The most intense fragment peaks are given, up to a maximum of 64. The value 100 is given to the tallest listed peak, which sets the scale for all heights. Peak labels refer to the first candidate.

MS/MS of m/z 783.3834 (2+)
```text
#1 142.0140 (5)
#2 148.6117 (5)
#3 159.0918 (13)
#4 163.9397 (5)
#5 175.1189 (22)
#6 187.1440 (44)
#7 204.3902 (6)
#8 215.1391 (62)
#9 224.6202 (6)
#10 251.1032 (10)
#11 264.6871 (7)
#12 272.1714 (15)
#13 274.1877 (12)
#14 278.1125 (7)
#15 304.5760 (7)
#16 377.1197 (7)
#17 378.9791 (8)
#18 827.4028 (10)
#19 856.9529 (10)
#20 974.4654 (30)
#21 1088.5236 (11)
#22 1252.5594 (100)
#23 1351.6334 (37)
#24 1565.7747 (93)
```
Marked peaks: {"175.1189": "y1", "274.1877": "y2", "827.4028": "y7", "974.4654": "y8", "1252.5594": "y10", "1351.6334": "y11", "215.1391": "b2", "187.1440": "a2"}
Best candidate: TLVDYFTEHGEVR
Assignment confidence: very high, 99%
Modified residues: none; Molecular formula: C70H104N18O23; Error: +0.0 ppm; Matched intensity: 59%; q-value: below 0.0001; Species: Mus musculus; Order not shown by the fragments: T1-L2, D4-Y5, T7-E11

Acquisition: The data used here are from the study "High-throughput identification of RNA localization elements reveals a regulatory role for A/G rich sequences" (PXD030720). Origin (species): Mus musculus. Experimental condition: material: RNA pull-down eluate from differentiated neuronal cell lysate; extract: desthiobiotinylated RNA affinity purification. Enzyme: trypsin. Mass spectrometer: Q Exactive HF. Fragment m/z values are singly charged equivalents where a charge could be assigned, and as recorded otherwise.